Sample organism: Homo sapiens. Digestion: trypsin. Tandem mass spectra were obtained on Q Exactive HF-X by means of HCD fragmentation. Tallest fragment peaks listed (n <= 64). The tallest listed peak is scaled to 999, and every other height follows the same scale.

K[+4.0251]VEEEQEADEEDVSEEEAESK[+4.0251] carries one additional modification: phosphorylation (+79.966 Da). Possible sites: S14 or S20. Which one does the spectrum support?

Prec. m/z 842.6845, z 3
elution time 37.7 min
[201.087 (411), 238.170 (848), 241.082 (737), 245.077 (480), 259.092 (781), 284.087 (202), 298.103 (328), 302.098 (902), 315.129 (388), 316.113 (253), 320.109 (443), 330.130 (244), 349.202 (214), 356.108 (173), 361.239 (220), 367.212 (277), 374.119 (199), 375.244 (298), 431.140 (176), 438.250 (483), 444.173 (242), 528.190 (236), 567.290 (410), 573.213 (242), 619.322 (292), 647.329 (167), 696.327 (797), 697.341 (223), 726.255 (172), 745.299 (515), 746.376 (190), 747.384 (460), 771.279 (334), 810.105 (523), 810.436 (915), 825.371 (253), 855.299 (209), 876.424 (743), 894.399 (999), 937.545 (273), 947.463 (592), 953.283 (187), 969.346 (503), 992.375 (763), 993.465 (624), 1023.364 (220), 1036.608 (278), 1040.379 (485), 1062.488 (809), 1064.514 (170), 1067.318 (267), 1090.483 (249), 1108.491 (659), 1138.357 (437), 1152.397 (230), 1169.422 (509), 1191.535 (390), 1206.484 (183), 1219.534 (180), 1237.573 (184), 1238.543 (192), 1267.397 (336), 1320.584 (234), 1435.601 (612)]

Putting the modification on S14 matches y2 at 238.170, y4 at 438.250 and y6 at 696.327; putting it on S20 does not. It sits on S14: K[+4.0251]VEEEQEADEEDVS[+79.9663]EEEAESK[+4.0251].

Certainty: 0.99
Fragment annotation: 201.087 is int EA, 238.170 is y2, 241.082 is int EE-18, 245.077 is int DE, 259.092 is int EE, 298.103 is int EAD-18, 316.113 is int EAD, 330.130 is int EEA, 349.202 is y3-18, 356.108 is int DEE-18, 361.239 is b3, 367.212 is y3, 374.119 is int DEE, 438.250 is y4, 444.173 is int QEAD, 567.290 is y5, 619.322 is b5, 696.327 is y6, 747.384 is b6, 825.371 is y7, 876.424 is b7, 894.399 is y8-98, 947.463 is b8, 992.375 is y8, 993.465 is y9-98, 1062.488 is b9, 1108.491 is y10-98, 1191.535 is b10, 1206.484 is y10, 1320.584 is b11, 1435.601 is b12